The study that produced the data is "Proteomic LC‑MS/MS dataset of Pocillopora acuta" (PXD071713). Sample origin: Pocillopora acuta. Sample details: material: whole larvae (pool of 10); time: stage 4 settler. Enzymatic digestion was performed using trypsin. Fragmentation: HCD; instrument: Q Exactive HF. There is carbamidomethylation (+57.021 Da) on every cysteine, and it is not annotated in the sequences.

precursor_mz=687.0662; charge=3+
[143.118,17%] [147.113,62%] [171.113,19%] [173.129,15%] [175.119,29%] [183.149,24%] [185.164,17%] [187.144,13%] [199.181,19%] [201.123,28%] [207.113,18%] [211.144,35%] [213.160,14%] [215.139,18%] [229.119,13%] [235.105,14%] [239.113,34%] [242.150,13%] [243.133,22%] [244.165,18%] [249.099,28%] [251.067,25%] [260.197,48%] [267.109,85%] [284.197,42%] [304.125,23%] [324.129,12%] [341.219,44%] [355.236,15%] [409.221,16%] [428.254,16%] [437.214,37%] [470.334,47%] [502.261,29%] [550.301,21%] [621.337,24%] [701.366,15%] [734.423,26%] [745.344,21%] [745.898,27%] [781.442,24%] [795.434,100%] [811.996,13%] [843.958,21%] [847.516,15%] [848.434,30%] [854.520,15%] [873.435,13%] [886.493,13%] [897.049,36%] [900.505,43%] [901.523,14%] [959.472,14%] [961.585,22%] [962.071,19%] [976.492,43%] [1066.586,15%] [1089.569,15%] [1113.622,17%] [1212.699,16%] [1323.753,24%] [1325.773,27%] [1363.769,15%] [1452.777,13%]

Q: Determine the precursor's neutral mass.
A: Neutral mass: 2058.177 Da; formula: (m/z − 1.00728) × 3.

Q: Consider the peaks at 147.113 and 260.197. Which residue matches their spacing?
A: Here the gap is 113.084, a match for leucine or isoleucine (L/I) with its residue mass of 113.084.

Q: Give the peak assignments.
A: 147.113 [y1], 173.129 [internal-VT-CO], 183.149 [internal-PL-CO], 185.164 [internal-LV-CO], 187.144 [y3++], 201.123 [internal-VT], 211.144 [internal-PL], 213.160 [internal-LV], 239.113 [a2], 249.099 [b2-H2O], 260.197 [y2], 267.109 [b2], 324.129 [b3], 355.236 [internal-GILA], 409.221 [a4], 437.214 [b4], 470.334 [y4], 550.301 [b5], 621.337 [b6], 734.423 [b7], 745.898 [b14++], 795.434 [b15++], 811.996 [y15++], 843.958 [b16++], 847.516 [b8], 897.049 [y17++], 900.505 [b17++], 1113.622 [y10], 1212.699 [y11], 1325.773 [y12]

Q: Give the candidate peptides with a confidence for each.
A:
  HEGILAILVTDRDGVPLIK [0.99]
Looks chimeric with: IGLIQFCISPPK (2+), giving 171.113 [b2], 244.165 [y2], 284.197 [b3], 341.219 [y3], 428.254 [y4], 701.366 [y6], 848.434 [y7], 976.492 [y8], 1089.569 [y9]